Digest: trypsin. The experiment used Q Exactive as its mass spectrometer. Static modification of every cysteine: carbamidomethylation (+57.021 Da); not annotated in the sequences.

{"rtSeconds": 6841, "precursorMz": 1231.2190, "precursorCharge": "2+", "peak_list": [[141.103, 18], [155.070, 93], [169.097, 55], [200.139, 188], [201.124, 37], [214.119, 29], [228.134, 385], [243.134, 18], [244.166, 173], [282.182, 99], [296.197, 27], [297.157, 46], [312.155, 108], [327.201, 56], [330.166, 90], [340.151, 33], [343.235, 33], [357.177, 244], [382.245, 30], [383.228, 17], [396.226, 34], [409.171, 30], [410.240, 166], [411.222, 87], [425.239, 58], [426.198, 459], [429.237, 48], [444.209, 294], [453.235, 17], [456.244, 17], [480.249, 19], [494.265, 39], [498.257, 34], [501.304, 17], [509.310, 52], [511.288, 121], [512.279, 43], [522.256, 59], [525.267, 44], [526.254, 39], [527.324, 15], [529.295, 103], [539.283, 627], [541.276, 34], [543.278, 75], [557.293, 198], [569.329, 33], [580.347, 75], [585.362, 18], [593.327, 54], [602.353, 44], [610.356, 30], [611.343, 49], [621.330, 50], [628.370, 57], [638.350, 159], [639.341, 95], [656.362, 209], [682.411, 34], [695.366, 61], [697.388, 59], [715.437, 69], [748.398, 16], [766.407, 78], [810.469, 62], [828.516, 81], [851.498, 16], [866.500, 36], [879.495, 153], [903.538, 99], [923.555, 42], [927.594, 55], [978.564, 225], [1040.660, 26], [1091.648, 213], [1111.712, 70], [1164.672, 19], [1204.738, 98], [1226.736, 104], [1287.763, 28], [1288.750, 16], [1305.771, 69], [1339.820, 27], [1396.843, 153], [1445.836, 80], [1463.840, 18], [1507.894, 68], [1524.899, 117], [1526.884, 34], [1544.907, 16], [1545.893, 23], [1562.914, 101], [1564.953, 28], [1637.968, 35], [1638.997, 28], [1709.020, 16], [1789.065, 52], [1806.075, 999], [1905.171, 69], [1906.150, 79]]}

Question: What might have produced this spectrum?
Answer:
  NIESLVPAIQGIDALVILTSAVPK | confident, 99%

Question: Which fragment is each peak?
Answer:
141.103 PA-CO internal
169.097 PA internal
200.139 a2
201.124 SL internal
228.134 b2
243.134 IE internal
244.166 y2
282.182 PAI internal
312.155 IES-H2O internal
330.166 IES internal
340.151 b3-NH3
343.235 y3
357.177 b3
410.240 PAIQ internal
426.198 b4-H2O
429.237 ESLV internal
444.209 b4
501.304 y5
529.295 a5
539.283 b5-H2O
557.293 b5
580.347 PAIQGI internal
602.353 y6
628.370 a6
638.350 b6-H2O
639.341 b6-NH3
656.362 b6
715.437 y7
828.516 y8
903.538 y18²⁺
927.594 y9
1111.712 y11
1226.736 y12
1339.820 y13
1396.843 y14
1524.899 y15
1709.020 y17
1806.075 y18

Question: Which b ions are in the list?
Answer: b2, b3, b4, b5 and b6.

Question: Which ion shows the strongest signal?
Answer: The peak at m/z 1806.075 comes from y18, that is, the last 18 residues (PAIQGIDALVILTSAVPK), charge 1+.

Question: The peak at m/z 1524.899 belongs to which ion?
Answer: Identity of m/z 1524.899: y15 - the last 15 residues (QGIDALVILTSAVPK), charge 1+.

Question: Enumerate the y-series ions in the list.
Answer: y2, y3, y5, y6, y7, y8, y9, y11, y12, y13, y14, y15, y17 and y18.